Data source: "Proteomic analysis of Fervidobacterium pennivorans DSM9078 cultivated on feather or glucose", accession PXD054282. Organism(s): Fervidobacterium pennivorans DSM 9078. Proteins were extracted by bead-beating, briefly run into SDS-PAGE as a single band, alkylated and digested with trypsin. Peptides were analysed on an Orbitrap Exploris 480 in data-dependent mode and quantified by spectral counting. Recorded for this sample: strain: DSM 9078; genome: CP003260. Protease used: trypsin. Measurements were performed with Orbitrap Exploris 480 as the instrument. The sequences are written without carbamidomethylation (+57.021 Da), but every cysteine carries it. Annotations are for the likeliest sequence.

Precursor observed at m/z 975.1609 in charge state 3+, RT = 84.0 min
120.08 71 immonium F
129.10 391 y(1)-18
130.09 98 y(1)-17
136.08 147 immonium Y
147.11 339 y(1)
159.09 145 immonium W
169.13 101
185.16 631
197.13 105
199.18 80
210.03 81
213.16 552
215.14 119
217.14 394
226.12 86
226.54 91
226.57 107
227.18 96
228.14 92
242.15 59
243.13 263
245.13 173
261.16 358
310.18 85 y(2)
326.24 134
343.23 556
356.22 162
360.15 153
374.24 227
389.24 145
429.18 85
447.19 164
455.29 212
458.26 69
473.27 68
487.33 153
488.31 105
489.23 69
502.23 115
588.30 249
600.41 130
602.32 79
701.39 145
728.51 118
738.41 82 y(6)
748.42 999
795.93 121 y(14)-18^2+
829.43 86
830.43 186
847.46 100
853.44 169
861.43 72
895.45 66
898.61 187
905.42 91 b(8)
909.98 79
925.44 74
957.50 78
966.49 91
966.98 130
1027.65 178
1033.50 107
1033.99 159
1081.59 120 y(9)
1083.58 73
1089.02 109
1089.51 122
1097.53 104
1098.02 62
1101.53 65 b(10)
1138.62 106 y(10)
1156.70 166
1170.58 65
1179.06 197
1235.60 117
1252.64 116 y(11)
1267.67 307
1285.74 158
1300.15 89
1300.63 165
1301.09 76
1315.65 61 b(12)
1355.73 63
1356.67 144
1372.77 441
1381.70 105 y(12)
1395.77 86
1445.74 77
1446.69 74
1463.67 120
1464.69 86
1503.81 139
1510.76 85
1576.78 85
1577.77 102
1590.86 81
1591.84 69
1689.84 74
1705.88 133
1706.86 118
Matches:
- WSTGDTKQ(deam)PVTLQVENGPFVDTIVYK	60%
- something unlisted	40%
Observed mass: 2922.461 Da